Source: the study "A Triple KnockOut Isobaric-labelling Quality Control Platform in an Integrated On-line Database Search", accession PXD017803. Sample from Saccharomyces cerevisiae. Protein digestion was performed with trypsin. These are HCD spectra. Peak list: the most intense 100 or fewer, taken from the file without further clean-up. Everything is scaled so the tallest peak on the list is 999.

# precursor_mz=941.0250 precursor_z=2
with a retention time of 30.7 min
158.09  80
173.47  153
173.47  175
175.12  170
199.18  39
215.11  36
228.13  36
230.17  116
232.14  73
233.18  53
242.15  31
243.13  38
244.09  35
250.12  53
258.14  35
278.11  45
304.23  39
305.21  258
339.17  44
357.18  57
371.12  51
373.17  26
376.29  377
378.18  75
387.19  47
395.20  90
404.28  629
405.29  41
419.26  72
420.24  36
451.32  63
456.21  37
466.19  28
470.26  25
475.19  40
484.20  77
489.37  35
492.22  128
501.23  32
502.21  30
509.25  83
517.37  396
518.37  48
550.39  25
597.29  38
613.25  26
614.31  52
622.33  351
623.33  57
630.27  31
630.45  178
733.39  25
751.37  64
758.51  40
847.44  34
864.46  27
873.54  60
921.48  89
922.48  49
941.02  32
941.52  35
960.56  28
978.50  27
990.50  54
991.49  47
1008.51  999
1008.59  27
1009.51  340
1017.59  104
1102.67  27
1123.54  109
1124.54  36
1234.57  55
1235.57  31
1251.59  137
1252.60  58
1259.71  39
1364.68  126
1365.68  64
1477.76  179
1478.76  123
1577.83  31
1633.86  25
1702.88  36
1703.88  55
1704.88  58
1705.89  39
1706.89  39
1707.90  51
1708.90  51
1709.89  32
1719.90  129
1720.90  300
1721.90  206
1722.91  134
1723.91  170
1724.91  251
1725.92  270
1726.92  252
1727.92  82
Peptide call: (+304.21)-VLIQDSGLELNYGR
Posterior probability: 99%
Mods: an iTRAQ 8-plex tag on the N-terminus; Precursor error: +2.3 ppm; Share of listed intensity explained: 64%; Cleavages seen: 13 of 13; Protein: ABC transporter ATP-binding protein ARB1 (ARB1, P40024); Residues: 95-108; Taxon: Saccharomyces cerevisiae; Neutral mass: 1880.035 Da; Order taken from the database: none
Peak annotations: 175.12 [y1], 232.14 [y2], 395.20 [y3], 509.25 [y4], 622.33 [y5], 751.37 [y6], 864.46 [y7], 921.48 [y8], 1008.51 [y9], 1123.54 [y10], 1251.59 [y11], 1364.68 [y12], 1477.76 [y13], 404.28 [b1], 517.37 [b2], 630.45 [b3], 758.51 [b4], 873.54 [b5], 960.56 [b6], 1017.59 [b7], 1259.71 [b9], 158.09 [y1-NH3], 215.11 [y2-NH3], 378.18 [y3-NH3], 492.22 [y4-NH3], 847.44 [y7-NH3], 990.50 [y9-H2O], 1234.57 [y11-NH3], 376.29 [a1], 489.37 [a2], 941.02 [parent++], 228.13 [int(LN)], 242.15 [int(IQ)], 243.13 [int(LE)], 244.09 [int(QD)], 250.12 [int(NY-CO)], 258.14 [int(SGL)], 278.11 [int(NY)], 357.18 [int(IQD)], 373.17 [int(DSGL)], 387.19 [int(SGLE)], 470.26 [int(LIQD)], 305.21 [whole tag], 405.29 [b1 13C], 518.37 [b2 13C], 623.33 [y5 13C], 922.48 [y8 13C], 941.52 [parent++ 13C], 991.49 [y9-H2O 13C], 1009.51 [y9 13C], 1124.54 [y10 13C], 1235.57 [y11-NH3 13C], 1252.60 [y11 13C], 1365.68 [y12 13C], 1478.76 [y13 13C]